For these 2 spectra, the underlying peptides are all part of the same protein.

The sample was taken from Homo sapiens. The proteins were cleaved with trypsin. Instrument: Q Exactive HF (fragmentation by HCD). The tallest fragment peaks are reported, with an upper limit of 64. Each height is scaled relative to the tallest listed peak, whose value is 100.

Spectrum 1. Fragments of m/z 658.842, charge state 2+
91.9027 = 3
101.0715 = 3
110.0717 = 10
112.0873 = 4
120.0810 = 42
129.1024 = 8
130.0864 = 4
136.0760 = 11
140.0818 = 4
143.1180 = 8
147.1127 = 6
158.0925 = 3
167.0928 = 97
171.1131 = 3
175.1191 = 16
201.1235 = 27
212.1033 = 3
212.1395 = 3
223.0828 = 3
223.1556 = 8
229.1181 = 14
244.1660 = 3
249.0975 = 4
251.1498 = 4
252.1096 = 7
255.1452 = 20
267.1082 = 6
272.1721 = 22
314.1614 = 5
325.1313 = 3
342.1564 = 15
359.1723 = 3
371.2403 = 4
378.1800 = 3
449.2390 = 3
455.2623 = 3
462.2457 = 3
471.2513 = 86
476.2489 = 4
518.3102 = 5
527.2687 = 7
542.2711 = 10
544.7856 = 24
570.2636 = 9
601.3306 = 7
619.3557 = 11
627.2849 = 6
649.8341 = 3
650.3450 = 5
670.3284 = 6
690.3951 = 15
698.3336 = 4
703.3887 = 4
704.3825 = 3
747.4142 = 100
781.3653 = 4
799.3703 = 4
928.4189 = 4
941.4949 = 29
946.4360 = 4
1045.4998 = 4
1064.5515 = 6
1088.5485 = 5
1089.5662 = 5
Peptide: DLFH[Carbamidomethyl]GATFVPR
ID confidence: 90%
Fragment assignments:
- Imm-H, 110.0717
- Imm-R-NH3, 112.0873
- Imm-F, 120.0810
- y1-NH3, 158.0925
- y1, 175.1191
- a2, 201.1235
- b2, 229.1181
- internal H[Carbamidomethyl]G, 252.1096
- y2-NH3, 255.1452
- y2, 272.1721
- internal FH[Carbamidomethyl]-CO, 314.1614
- internal FH[Carbamidomethyl], 342.1564
- y3, 371.2403
- y8-H2O²⁺, 462.2457
- y8²⁺, 471.2513
- y4, 518.3102
- a4, 542.2711
- y9²⁺, 544.7856
- b4, 570.2636
- y10²⁺, 601.3306
- y5, 619.3557
- b5, 627.2849
- precursor-H2O²⁺, 649.8341
- a6, 670.3284
- y6, 690.3951
- b6, 698.3336
- y7, 747.4142
- b7-H2O, 781.3653
- b7, 799.3703
- b8-H2O, 928.4189
- y8, 941.4949
- b8, 946.4360
- b9, 1045.4998
- y9, 1088.5485

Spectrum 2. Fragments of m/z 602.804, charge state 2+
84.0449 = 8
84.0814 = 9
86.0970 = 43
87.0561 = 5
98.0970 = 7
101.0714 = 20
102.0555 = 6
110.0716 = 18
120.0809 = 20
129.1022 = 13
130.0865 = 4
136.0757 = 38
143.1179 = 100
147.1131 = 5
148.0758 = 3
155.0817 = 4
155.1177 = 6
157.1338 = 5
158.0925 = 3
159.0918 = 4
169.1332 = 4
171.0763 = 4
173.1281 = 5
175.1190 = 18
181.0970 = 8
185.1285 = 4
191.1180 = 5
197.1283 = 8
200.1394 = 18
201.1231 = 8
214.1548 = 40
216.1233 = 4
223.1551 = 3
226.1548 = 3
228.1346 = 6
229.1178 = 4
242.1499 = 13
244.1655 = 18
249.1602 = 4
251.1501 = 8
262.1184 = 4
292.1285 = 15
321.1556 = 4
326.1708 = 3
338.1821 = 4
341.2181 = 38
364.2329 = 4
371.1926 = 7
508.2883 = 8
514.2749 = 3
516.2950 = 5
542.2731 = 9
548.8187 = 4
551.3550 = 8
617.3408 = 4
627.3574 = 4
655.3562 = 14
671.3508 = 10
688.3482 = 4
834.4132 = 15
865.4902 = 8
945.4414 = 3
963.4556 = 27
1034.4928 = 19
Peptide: [Carbamidomethyl]-LAEYYGLYR
ID confidence: 85%
Fragment assignments:
- Imm-E-H2O, 84.0449
- Imm-L/I, 86.0970
- Imm-E, 102.0555
- Imm-Y, 136.0757
- a1, 143.1179
- y1-NH3, 158.0925
- y1, 175.1190
- a2, 214.1548
- b2, 242.1499
- y2-NH3, 321.1556
- y2, 338.1821
- b3, 371.1926
- y4, 508.2883
- y5, 671.3508
- y6, 834.4132
- y7-H2O, 945.4414
- y7, 963.4556
- y8, 1034.4928

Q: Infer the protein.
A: Large ribosomal subunit protein mL38 (MRPL38, Q96DV4).

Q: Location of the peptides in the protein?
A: LAEYYGLYR (151-159), DLFHGATFVPR (160-170).

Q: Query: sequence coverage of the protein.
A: 20 of 380 residues, which is 5%.